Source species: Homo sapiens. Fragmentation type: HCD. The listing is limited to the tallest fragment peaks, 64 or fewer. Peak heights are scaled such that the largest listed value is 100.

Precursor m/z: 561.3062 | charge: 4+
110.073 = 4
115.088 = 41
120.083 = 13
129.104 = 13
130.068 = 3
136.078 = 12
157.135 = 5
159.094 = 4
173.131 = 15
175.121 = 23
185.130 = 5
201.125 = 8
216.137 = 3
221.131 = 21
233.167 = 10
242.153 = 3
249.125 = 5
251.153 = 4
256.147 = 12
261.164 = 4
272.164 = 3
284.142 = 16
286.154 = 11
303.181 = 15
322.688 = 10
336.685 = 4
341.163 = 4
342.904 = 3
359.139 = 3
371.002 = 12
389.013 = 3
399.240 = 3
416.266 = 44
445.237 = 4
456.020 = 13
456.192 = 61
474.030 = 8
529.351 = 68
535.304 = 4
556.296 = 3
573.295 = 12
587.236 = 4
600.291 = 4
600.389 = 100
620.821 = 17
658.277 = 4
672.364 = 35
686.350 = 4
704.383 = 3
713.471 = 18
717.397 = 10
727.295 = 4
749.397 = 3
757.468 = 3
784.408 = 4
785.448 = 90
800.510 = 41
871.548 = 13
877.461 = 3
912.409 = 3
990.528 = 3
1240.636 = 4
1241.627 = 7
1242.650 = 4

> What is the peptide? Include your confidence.
  IHGHQVIPWGDMASLALLQR - 99%

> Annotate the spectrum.
110.073 is imm(H) | 157.135 is internal-LA-28 | 159.094 is imm(W) | 173.131 is internal-SL-28 | 175.121 is y1 | 185.130 is internal-LA | 201.125 is internal-SL | 242.153 is internal-LQ | 251.153 is b2 | 256.147 is internal-PW-28 | 272.164 is internal-ASL | 284.142 is internal-PW | 286.154 is y2-17 | 303.181 is y2 | 336.685 is b6(2+) | 341.163 is internal-PWG | 359.139 is internal-WGD | 399.240 is y3-17 | 416.266 is y3 | 445.237 is b4 | 456.192 is internal-PWGD | 529.351 is y4 | 573.295 is b5 | 587.236 is internal-PWGDM | 600.389 is y5 | 620.821 is b11(2+) | 672.364 is b6 | 713.471 is y6 | 785.448 is b7 | 800.510 is y7 | 871.548 is y8 | 1240.636 is b11

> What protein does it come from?
Vacuolar protein sorting-associated protein 29 (VPS29, Q9UBQ0), residues 85 to 104.

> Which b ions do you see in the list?
b2, b4, b5, b6, b7 and b11.

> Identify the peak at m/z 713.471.
The ion observed at m/z 713.471 is y6. It represents the last 6 residues (LALLQR), charge 1+.